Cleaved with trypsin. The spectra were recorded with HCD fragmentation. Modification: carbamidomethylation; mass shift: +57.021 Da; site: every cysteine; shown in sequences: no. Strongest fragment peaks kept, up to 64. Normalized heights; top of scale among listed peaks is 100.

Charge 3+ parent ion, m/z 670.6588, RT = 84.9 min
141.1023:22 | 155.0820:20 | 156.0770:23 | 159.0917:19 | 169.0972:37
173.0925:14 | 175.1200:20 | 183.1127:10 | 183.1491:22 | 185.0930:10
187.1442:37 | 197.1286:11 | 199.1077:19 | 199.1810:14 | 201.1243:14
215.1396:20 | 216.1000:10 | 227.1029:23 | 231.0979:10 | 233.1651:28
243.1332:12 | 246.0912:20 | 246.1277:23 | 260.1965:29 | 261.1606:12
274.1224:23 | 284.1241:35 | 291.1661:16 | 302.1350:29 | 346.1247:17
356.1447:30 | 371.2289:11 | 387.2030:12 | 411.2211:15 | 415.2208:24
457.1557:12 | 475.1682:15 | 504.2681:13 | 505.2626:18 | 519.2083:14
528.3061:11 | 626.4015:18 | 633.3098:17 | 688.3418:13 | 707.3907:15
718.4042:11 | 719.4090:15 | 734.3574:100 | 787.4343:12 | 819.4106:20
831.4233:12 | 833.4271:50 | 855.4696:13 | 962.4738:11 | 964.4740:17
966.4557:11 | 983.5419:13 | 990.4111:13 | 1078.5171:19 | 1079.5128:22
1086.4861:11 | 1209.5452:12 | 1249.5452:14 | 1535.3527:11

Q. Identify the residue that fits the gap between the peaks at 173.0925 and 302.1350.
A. For a gap of 129.0425, the match is glutamate (E), with residue mass 129.0426.

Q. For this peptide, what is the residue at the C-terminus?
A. Lysine, i.e. K.

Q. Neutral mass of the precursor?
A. 2008.955 Da, obtained as 3 × (m/z − 1.00728).

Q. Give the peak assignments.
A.
734.36,y6
833.43,y7
284.12,b3-H2O
302.14,b3
260.20,y2
415.22,b4
1079.51,y9 isotope
155.08,b2-H2O
1078.52,y9
964.47,y8
633.31,y5
346.12,internal TED
475.17,internal TEDE
173.09,b2
519.21,internal CLMN
504.27,y4
688.34,b6
1209.55,y10
371.23,y3-H2O
528.31,b5

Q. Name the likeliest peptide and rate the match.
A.
  ATEILCLMNMVTEDELK (prob. 99%)

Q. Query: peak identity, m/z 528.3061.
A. Identity of m/z 528.3061: b5 - the first 5 residues (ATEIL), charge 1+.

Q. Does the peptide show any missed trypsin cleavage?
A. Zero missed sites.